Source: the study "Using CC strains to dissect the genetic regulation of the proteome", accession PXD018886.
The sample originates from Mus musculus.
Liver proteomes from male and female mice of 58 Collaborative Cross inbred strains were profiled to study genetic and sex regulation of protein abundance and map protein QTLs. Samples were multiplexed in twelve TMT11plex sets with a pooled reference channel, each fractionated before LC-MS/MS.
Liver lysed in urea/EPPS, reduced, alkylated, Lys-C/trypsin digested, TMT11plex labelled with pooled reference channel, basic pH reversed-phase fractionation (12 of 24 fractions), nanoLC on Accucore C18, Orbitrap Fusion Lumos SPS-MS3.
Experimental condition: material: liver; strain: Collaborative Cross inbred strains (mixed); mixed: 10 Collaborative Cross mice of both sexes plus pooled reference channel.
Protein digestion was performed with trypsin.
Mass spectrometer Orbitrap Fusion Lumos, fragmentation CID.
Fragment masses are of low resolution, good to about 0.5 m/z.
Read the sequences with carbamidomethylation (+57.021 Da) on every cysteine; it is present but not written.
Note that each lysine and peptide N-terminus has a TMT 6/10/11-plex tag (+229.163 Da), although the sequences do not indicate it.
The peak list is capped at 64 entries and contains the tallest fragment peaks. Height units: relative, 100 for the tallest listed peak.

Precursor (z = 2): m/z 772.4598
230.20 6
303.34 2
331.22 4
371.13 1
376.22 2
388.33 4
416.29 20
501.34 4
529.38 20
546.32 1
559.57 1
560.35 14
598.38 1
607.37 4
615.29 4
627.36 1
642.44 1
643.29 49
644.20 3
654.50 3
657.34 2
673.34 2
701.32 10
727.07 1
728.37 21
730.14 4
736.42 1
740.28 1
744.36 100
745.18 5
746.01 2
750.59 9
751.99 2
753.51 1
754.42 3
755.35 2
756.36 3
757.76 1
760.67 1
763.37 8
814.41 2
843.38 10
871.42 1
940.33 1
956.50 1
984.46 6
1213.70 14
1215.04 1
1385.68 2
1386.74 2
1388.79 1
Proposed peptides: {"TPGTDLGLPSK": "almost certain, 99%"}
Formula: C63[13C]8H120N14[15N]2O21
Monoisotopic mass: 1542.9023 Da
Precursor error: +1.8 ppm
Bond coverage: 6 of 10
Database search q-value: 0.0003
Source protein: FYVE, RhoGEF and PH domain-containing protein 4 (Fgd4, Q91ZT5)
Protein positions: 158-168
Precursor neutral mass: 1542.905 Da
Peak labels: 560.35 (y3), 1213.70 (y10), 701.32 (b5), 843.38 (y6), 763.37 (precursor-H2O(2+)), 984.46 (b8), 607.37 (y10(2+)), 331.22 (b1), 376.22 (y1), 814.41 (b6), 871.42 (b7)